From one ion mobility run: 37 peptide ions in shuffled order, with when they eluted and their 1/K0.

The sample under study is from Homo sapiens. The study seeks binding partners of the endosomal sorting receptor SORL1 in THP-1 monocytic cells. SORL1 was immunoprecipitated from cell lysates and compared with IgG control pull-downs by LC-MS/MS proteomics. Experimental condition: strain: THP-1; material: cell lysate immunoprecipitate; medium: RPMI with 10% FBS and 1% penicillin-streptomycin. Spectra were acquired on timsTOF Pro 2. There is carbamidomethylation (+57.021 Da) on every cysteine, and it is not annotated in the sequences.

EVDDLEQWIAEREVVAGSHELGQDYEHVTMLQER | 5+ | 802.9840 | 63.7 min | 0.970
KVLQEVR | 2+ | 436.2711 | 11.5 min | 0.789
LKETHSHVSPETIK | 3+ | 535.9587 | 13.0 min | 0.864
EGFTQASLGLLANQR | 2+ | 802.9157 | 51.6 min | 1.041
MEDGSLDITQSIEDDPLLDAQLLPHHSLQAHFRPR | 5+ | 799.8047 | 61.4 min | 0.998
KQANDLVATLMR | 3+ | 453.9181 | 40.6 min | 0.752
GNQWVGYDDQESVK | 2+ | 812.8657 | 33.6 min | 1.019
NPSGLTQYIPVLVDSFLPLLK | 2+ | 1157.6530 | 71.3 min | 1.247
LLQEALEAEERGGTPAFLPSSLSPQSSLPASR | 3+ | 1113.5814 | 61.9 min | 1.061
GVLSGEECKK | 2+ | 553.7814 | 11.6 min | 0.873
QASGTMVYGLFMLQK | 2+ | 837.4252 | 62.2 min | 1.068
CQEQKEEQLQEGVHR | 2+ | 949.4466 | 15.7 min | 1.075
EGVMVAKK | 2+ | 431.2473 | 8.2 min | 0.765
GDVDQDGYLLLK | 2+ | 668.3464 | 46.9 min | 0.935
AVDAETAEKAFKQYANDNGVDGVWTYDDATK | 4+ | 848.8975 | 57.0 min | 1.030
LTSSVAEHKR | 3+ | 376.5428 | 2.3 min | 0.687
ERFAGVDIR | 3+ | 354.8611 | 30.0 min | 0.724
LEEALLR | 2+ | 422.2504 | 31.0 min | 0.769
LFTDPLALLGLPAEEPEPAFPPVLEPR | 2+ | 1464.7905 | 70.6 min | 1.396
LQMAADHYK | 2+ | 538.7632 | 17.5 min | 0.849
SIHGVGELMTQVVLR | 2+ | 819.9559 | 52.6 min | 1.041
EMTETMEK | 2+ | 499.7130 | 15.5 min | 0.818
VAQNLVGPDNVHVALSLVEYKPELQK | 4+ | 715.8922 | 58.0 min | 0.918
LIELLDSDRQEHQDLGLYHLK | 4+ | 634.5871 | 49.3 min | 0.851
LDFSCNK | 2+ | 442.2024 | 21.2 min | 0.762
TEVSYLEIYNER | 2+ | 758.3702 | 46.8 min | 1.006
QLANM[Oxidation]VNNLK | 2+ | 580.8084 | 23.5 min | 0.887
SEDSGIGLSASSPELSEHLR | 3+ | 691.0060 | 42.0 min | 0.870
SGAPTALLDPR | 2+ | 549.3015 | 35.7 min | 0.883
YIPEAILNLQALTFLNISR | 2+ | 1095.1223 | 69.5 min | 1.229
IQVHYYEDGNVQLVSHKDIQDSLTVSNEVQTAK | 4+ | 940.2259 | 47.2 min | 1.057
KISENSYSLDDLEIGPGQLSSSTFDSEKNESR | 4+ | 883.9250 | 53.2 min | 1.071
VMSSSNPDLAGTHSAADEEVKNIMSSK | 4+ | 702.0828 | 42.3 min | 0.930
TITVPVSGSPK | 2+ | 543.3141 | 29.4 min | 0.834
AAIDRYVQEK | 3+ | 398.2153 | 21.5 min | 0.701
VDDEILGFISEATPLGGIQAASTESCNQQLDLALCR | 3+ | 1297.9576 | 68.8 min | 1.156
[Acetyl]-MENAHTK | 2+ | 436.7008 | 10.5 min | 0.784